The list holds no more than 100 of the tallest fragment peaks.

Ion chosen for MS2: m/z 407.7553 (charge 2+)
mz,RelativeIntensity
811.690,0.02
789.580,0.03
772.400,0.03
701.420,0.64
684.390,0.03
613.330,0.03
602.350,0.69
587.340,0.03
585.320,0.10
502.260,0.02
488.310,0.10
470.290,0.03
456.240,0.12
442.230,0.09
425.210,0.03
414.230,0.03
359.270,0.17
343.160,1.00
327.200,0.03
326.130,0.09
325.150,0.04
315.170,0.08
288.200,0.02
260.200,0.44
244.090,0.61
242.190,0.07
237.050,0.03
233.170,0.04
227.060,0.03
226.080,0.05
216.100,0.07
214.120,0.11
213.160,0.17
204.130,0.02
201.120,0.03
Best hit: IVNEVLK
Assignment confidence: 0.99
Also possible: none
Modifications: none; Chemical formula: C37H67N9O11; Monoisotopic mass: 813.4960 Da; Bond coverage: 5 of 6; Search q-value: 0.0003; Source protein: Prohibitin-2 (Phb2, Q5XIH7); Measured neutral mass: 813.496 Da
What each peak is: 343.160 is int. VNE | 602.350 is y5 | 701.420 is y6 | 260.200 is y2 | 213.160 is b2 | 359.270 is y3 | 456.240 is b4 | 214.120 is int. VN | 585.320 is y5-17 | 488.310 is y4 | 442.230 is int. VNEV | 325.150 is int. VNE-18 | 684.390 is y6-17 | 470.290 is y4-18 | 327.200 is b3

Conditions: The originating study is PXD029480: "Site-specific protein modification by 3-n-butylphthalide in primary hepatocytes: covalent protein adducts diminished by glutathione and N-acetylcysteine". Sample: Rattus norvegicus. The digesting enzyme was trypsin. Run on Q Exactive HF-X.